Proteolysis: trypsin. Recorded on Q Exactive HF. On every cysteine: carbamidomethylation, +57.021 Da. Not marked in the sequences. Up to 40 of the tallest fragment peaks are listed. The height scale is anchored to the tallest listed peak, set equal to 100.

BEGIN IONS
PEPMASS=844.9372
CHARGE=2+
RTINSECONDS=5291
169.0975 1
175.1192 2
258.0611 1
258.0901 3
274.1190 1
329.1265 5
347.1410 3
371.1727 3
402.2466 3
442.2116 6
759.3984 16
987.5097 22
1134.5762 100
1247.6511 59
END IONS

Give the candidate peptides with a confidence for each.
1) APCIIFIDEIDAVGR 0.99

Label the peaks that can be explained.
1134.5762: y10
1247.6511: y11
987.5097: y9
759.3984: y7
442.2116: b4
329.1265: b3
371.1727: int PCI
258.0901: int PC
402.2466: y4
175.1192: y1
169.0975: b2

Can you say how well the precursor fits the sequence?
theoretical_mz=844.9374; error=-0.3 ppm.

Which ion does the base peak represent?
The ion y10 accounts for m/z 1134.5762: the last 10 residues (FIDEIDAVGR), charge 1+.